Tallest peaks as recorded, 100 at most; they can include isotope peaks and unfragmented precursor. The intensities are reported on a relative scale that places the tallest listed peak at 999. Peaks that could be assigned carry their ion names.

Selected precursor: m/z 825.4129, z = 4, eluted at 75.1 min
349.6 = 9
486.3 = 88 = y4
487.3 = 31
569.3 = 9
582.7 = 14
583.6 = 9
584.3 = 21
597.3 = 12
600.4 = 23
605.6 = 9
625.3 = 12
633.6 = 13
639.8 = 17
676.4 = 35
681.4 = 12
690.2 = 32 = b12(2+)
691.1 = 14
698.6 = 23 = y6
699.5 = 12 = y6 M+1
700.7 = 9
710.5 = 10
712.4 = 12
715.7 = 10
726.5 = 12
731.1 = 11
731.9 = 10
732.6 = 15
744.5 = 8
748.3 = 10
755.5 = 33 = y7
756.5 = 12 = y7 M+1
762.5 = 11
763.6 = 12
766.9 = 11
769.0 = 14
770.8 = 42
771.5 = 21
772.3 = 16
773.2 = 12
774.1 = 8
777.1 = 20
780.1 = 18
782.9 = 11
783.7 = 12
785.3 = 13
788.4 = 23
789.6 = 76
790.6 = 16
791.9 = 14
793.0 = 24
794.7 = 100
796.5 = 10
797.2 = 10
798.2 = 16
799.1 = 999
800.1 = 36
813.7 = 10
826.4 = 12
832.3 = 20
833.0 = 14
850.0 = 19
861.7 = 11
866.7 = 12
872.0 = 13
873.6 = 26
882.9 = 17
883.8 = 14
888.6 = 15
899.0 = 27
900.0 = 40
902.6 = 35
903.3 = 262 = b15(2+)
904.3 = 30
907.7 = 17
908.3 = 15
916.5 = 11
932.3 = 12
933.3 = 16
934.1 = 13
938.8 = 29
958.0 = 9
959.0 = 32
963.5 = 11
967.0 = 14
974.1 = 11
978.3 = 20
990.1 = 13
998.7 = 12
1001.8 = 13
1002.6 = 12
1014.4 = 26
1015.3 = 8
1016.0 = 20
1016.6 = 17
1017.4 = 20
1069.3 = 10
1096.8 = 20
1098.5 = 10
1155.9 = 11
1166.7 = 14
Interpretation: FAGDNRNLIYITC[Carbamidomethyl]H[Oxidation]LKVTPADQGPDPQNK
Confidence: 30%
Alternatives: none found
Neutral mass: 3297.622 Da

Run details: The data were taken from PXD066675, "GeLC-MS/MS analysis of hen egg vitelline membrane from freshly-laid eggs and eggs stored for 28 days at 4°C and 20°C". Biological source: Gallus gallus. Sample details: strain: Lohmann Tradition laying hens; material: egg vitelline membrane; time: 28 days storage; treatment: storage at 20 °C. The digestion used trypsin. Instrument for these spectra: LTQ Orbitrap Velos. Fragment m/z values are accurate only to about 0.5.